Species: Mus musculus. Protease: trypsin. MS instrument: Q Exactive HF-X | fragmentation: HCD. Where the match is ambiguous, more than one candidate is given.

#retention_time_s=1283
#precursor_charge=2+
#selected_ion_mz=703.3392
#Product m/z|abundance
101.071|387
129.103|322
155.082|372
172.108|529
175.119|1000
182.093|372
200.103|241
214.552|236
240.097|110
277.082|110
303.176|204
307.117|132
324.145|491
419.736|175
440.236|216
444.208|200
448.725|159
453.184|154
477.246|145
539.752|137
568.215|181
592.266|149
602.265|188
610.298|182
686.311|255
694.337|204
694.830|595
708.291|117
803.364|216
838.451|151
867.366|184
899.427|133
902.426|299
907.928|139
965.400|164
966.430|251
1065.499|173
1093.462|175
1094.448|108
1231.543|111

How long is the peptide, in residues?
10 residues.

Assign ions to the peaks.
175.119 → y1 +R
303.176 → y2 +Q
440.236 → y3 +H
838.451 → y6 +ELR
419.736 → y6++
477.246 → y7++ +D
610.298 → y9++ +HE
324.145 → b2 +WH
453.184 → b3 +E
568.215 → b4 +D
966.430 → b7 +ELR
1231.543 → b9 +HQ
1065.499 → y8-NH3
694.337 → prec-H2O++
694.830 → prec-NH3++
101.071 → Q immonium

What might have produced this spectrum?
WHEDELRHQR
Certainty: high
Alternative assignments: none